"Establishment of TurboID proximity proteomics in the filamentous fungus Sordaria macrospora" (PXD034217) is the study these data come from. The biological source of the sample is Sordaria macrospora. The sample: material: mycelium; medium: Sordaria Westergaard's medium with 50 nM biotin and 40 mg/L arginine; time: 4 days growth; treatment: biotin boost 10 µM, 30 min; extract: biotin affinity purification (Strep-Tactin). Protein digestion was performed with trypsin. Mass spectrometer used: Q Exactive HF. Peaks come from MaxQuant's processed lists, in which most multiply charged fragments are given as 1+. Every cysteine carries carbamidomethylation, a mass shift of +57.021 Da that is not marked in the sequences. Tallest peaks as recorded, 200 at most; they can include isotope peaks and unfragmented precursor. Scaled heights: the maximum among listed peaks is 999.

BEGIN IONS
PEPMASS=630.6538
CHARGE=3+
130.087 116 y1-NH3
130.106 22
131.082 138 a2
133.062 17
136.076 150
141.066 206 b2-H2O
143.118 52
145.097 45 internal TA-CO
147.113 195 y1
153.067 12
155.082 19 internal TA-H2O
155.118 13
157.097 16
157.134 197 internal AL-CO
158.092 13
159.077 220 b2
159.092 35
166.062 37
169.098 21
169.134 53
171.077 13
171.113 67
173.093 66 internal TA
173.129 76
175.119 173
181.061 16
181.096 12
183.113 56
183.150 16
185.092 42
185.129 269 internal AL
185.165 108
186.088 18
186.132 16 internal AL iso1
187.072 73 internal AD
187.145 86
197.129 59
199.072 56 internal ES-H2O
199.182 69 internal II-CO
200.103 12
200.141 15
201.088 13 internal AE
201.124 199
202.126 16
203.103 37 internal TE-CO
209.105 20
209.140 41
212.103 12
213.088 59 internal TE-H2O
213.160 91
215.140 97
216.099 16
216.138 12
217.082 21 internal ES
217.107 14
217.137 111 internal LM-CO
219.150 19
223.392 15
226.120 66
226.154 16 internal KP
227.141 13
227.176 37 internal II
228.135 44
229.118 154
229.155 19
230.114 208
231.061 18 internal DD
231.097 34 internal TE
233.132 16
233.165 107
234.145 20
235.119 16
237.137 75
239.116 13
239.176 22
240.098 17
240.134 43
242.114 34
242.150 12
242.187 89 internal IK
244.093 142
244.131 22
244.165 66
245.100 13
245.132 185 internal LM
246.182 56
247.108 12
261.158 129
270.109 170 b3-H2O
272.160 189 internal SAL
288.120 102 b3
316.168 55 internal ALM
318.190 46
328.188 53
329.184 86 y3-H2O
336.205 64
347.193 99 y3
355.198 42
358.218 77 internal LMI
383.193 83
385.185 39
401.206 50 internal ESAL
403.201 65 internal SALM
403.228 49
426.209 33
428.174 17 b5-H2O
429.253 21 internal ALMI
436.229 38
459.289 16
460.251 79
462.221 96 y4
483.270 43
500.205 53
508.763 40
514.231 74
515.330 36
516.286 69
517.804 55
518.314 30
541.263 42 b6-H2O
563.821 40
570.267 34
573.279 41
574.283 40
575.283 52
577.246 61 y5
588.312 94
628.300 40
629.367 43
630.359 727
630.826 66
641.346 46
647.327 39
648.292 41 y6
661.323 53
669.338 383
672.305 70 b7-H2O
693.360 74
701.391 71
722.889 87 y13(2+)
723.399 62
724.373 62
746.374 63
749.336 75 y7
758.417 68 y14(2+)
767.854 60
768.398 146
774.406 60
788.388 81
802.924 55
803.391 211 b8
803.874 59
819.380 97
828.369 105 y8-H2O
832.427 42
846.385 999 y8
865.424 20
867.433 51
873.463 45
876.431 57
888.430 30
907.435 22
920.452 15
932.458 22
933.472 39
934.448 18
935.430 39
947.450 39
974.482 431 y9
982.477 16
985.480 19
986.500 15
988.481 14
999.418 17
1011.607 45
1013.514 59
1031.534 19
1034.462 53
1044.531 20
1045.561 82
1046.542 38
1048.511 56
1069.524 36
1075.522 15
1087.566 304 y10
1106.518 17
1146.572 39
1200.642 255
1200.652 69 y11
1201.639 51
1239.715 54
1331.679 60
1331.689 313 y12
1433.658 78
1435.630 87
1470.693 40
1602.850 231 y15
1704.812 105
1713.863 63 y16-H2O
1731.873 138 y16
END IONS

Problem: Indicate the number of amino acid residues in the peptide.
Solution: Residues: 18.

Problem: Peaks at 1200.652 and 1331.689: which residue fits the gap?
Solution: The spacing comes out at 131.037. That corresponds to methionine (M), residue mass 131.040.

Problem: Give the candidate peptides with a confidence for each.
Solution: GTESALMIIKPTADDAEK (firm)

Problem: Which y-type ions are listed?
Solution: y1, y3, y4, y5, y6, y7, y8, y9, y10, y11, y12, y13, y14, y15 and y16.

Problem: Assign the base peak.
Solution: The peak at m/z 846.385 belongs to y8, i.e. the last 8 residues (PTADDAEK), charge 1+.